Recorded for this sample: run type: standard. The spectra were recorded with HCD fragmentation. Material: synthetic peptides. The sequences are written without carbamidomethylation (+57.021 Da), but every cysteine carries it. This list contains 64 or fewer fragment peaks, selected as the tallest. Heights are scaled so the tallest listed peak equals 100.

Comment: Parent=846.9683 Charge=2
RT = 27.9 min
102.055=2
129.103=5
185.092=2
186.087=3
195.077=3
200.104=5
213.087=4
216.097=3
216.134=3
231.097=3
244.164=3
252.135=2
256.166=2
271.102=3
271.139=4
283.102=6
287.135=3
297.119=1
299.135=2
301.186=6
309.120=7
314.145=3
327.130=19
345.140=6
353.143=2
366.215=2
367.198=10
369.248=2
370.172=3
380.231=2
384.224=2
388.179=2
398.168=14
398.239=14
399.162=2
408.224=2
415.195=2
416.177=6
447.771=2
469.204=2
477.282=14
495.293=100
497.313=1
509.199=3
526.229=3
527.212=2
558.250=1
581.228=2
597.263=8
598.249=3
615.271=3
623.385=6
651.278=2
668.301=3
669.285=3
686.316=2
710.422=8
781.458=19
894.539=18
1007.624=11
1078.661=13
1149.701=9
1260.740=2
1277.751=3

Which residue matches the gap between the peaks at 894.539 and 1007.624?
The spacing of 113.085 matches leucine or isoleucine (L/I), whose residue mass is 113.084.

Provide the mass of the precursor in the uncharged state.
1691.922 Da, the result of (m/z minus 1.00728) times 2.

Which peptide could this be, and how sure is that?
{"ETNAQAALLASKPPGPK": "very strong"}

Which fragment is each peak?
  495.293 y5
  327.130 b3-H2O
  781.458 y8
  894.539 y9
  398.239 y4
  398.168 b4-H2O
  1078.661 y11
  1007.624 y10
  1149.701 y12
  597.263 b6-H2O
  710.422 y7
  345.140 b3
  623.385 y6
  301.186 y3
  416.177 b4
  200.104 internal AQ
  129.103 y1-H2O
  271.139 internal AQA
  213.087 b2-H2O
  669.285 b7-NH3
  1277.751 y13
  244.164 y2
  314.145 internal NAQ
  186.087 internal NA
  231.097 b2
  668.301 b7-H2O
  216.097 internal TN
  615.271 b6
  216.134 internal SK
  598.249 b6-NH3
  287.135 internal TNA
  526.229 b5-H2O
  369.248 internal AALL
  256.166 internal AAL
  415.195 internal TNAQ
  527.212 b5-NH3
  380.231 y4-H2O
  384.224 internal QAAL
  1260.740 y13-NH3
  686.316 b7
  447.771 y9++
  102.055 a1
  388.179 a4
  252.135 internal PPG

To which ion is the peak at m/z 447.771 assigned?
What appears at m/z 447.771 is y9++, namely the last 9 residues (LASKPPGPK), charge 2+.

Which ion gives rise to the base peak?
At m/z 495.293: y5, corresponding to the last 5 residues (PPGPK), charge 1+.

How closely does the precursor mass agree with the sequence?
Since the calculated m/z is 846.9676, the error works out to +0.8 ppm.

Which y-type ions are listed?
y2, y3, y4, y5, y6, y7, y8, y9, y10, y11, y12 and y13.